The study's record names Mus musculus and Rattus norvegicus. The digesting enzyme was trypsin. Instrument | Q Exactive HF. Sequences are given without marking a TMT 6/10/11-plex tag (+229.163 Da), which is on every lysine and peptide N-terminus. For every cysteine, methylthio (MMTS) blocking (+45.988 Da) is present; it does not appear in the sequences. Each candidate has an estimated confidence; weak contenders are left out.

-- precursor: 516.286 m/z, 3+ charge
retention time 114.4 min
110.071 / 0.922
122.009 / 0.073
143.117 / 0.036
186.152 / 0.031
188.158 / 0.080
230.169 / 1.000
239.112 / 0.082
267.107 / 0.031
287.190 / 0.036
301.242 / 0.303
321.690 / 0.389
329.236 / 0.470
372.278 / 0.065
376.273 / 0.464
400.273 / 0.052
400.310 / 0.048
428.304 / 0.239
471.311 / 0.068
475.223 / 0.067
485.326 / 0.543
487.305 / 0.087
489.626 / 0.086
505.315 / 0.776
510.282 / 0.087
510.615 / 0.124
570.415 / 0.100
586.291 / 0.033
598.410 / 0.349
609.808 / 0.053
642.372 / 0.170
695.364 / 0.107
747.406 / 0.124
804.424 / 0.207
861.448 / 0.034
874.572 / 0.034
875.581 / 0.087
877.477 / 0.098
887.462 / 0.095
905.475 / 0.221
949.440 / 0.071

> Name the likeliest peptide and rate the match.
VVGICGTHEK [99%]

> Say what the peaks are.
376.273	y1
505.315	y2
642.372	y3
321.690	y3++
949.440	y6
475.223	y6++
609.808	y9++
329.236	b1
428.304	b2
485.326	b3
598.410	b4
747.406	b5
804.424	b6
905.475	b7
586.291	b9++
487.305	y2-H2O
887.462	b7-H2O
301.242	a1
400.310	a2
570.415	a4
877.477	a7
510.282	p-H2O+++
239.112	TH internal
267.107	HE internal
110.071	imm. H
230.169	intact tag
510.615	p-H2O+++ iso1

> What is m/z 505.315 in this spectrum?
The peak at m/z 505.315 is assigned to y2, which represents the last 2 residues (EK), charge 1+.

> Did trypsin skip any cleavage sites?
None.

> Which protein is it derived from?
Prostaglandin reductase 2 (Ptgr2, Q5BK81, Rattus norvegicus), residues 183 to 192 (not unique: other genes encoding it, 1).